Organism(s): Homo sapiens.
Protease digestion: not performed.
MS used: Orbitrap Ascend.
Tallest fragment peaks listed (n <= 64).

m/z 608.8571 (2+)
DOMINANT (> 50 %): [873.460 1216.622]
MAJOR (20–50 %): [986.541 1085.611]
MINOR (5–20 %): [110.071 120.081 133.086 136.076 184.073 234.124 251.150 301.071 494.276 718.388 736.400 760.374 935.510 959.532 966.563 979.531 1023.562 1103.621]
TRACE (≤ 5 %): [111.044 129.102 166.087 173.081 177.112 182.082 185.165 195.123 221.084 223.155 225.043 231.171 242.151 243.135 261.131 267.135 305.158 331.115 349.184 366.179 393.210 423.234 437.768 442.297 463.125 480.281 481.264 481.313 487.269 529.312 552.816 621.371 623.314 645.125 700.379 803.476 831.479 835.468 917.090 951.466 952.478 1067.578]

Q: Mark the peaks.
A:
  231.171 y2 +VI
  481.313 y4 +HL
  966.563 y9
  1103.621 y10 +H
  251.150 b2 +IH
  366.179 b3 +D
  736.400 b7
  873.460 b8 +H
  986.541 b9 +L
  1085.611 b10 +V
  718.388 b7-H2O
  223.155 a2
  110.071 H immonium

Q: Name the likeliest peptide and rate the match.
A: {"IHDGLTVHLVI": "99%"}